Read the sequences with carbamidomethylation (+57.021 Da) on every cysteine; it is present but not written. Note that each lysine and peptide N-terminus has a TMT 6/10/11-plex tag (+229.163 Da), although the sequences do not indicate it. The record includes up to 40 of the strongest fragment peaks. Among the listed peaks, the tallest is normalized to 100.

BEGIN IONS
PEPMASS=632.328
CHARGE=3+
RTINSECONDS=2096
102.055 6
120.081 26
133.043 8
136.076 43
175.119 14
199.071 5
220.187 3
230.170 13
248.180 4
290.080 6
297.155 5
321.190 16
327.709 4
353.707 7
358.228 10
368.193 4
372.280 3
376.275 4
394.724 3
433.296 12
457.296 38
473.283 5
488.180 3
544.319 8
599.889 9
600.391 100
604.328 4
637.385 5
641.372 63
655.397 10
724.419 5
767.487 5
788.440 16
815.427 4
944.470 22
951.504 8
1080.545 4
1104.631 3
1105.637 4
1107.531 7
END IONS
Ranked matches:
#1 QVPTCEYFPAQAVR (0.99)
Modifications: only the fixed ones; Formula: C82[13C]4H132N21[15N]O24S; Calculated mass: 1893.9610 Da; Intensity explained: 67%; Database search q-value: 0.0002; Precursor neutral mass: 1893.962 Da; Residues whose order the peaks leave open: P3-T4, Q11-V13
Peaks accounted for:
immonium E 102.055
immonium F 120.081
immonium C(cam) 133.043
immonium Y 136.076
y(1) 175.119
tag ion 230.170
int CE 290.080
int PAQ 297.155
y(6)^2+ 321.190
b(1) 358.228
int PAQA 368.193
y(7)^2+ 394.724
b(2) 457.296
y(4) 473.283
int PTCE 488.180
y(5) 544.319
b(4)-H2O 637.385
y(6) 641.372
b(4) 655.397
y(7) 788.440
b(5) 815.427
b(6) 944.470
y(8) 951.504
y(9) 1080.545
b(7) 1107.531

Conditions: Species sampled: Oceanidesulfovibrio marinus. The sample: run type: fraction series; strain: CS1; material: cells. Protein digestion was performed with trypsin. MS instrument: Q Exactive Plus | fragmentation: HCD.